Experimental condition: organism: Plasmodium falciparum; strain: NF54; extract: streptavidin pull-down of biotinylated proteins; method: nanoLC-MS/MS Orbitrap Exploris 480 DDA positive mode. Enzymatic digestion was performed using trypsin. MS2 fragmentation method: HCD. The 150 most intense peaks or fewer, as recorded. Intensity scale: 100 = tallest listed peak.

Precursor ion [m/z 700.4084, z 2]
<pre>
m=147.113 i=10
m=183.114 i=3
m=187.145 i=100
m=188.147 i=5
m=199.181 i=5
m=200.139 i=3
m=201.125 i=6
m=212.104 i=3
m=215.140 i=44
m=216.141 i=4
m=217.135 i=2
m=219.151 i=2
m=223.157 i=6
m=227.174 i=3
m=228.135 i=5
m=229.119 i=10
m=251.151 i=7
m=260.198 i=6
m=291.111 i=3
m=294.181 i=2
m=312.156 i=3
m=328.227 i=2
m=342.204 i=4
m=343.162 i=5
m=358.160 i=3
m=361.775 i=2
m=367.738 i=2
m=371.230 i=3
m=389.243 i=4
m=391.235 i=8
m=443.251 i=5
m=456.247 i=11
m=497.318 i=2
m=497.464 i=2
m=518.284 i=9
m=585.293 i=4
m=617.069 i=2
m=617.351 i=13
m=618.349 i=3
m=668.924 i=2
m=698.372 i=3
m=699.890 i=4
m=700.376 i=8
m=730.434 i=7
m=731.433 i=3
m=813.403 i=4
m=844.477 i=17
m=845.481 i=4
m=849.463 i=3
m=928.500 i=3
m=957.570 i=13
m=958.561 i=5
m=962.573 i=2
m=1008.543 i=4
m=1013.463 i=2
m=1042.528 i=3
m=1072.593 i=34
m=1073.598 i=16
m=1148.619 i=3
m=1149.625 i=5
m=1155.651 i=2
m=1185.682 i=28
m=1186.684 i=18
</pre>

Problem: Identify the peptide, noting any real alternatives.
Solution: TLIDLNIVEEIK
P(correct): 0.99

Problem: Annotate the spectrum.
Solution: 187.145 = a2, 215.140 = b2, 1072.593 = y9, 1185.682 = y10, 1186.684 = y10 iso1, 844.477 = y7, 1073.598 = y9 iso1, 957.570 = y8, 617.351 = y5, 456.247 = internal-IDLN, 147.113 = y1, 229.119 = internal-ID, 518.284 = y4, 730.434 = y6, 260.198 = y2, 201.125 = internal-ID-CO, 443.251 = b4, 228.135 = internal-LN, 188.147 = a2 iso1, 199.181 = internal-LI-CO, 343.162 = internal-DLN, 845.481 = y7 iso1, 389.243 = y3, 342.204 = internal-LID, 216.141 = b2 iso1, 731.433 = y6 iso1, 200.139 = internal-LN-CO, 358.160 = internal-VEE, 227.174 = internal-LI, 618.349 = y5 iso1, 371.230 = y3-H2O, 328.227 = b3

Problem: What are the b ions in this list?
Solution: b2, b3 and b4.

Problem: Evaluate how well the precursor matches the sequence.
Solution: Calculation gives m/z 700.4058, hence an error of +3.7 ppm.

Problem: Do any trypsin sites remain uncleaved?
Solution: Zero.